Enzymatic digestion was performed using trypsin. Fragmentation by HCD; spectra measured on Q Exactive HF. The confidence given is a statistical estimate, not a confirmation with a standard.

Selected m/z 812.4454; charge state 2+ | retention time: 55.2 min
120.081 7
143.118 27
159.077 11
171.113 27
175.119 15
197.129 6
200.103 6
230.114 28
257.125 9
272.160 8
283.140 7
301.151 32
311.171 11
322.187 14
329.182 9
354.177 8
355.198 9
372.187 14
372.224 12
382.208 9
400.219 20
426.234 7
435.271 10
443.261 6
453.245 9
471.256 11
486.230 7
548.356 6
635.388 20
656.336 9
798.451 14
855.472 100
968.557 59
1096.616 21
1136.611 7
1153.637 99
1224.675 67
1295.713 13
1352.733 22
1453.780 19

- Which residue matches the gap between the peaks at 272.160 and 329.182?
  The interval measures 57.022 and matches glycine (G), residue mass 57.021.

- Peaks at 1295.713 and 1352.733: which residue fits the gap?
  The residue matching the gap of 57.020 is glycine (G), residue mass 57.021.

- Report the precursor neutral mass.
  1622.876 Da, which is the difference m/z − 1.00728 multiplied by 2.

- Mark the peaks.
  175.119 → y1
322.187 → y2
435.271 → y3
548.356 → y4
635.388 → y5
798.451 → y6
855.472 → y7
968.557 → y8
1096.616 → y9
1153.637 → y10
1224.675 → y11
1295.713 → y12
1352.733 → y13
1453.780 → y14
171.113 → b2
272.160 → b3
329.182 → b4
400.219 → b5
471.256 → b6
656.336 → b8
1136.611 → y10-NH3
311.171 → b4-H2O
382.208 → b5-H2O
453.245 → b6-H2O
143.118 → a2
372.224 → a5
443.261 → a6
159.077 → int TG
200.103 → int GAA
230.114 → int TGA
257.125 → int AGQ
301.151 → int TGAA
120.081 → immonium F

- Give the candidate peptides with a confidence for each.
  AVTGAAGQIGYSLLFR
Confidence in the match: confident, 99%
Competing matches: none close

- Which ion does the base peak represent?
  Ion y7 is the peak at m/z 855.472: the last 7 residues (GYSLLFR), charge 1+.

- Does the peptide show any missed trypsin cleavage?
  None.